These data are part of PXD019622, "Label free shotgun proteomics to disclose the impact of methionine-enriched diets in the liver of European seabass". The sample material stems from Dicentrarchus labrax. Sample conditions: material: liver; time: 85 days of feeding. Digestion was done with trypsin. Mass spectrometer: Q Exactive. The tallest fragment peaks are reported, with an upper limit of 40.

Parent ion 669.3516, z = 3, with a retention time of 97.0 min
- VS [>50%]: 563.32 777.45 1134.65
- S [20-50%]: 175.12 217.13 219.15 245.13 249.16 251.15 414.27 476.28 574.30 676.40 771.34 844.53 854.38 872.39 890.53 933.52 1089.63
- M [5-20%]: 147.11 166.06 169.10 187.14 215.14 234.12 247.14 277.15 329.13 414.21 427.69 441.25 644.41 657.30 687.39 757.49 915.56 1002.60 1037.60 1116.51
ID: IHYENNTPFLTISSITR
Certainty: high, 99%
Lower-ranked matches: none in contention
Chemical formula: C90H140N24O28
Precursor error: +3.0 ppm
Explained intensity: 66%
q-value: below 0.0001
From protein: Dolichyl-diphosphooligosaccharide--protein glycosyltransferase subunit 1 (rpn1, A0A8C4HS16)
Protein positions: 213-229
Species: Dicentrarchus labrax
Annotation:
m/z 175.12: y1
m/z 476.28: y4
m/z 563.32: y5
m/z 676.40: y6
m/z 777.45: y7
m/z 890.53: y8
m/z 1037.60: y9
m/z 1134.65: y10
m/z 251.15: b2
m/z 414.21: b3
m/z 657.30: b5
m/z 771.34: b6
m/z 872.39: b7
m/z 1116.51: b9
m/z 854.38: b7-H2O
m/z 427.69: b7-H2O²⁺
m/z 187.14: LT-CO internal
m/z 215.14: LT internal
m/z 217.13: PF-CO internal
m/z 245.13: PF internal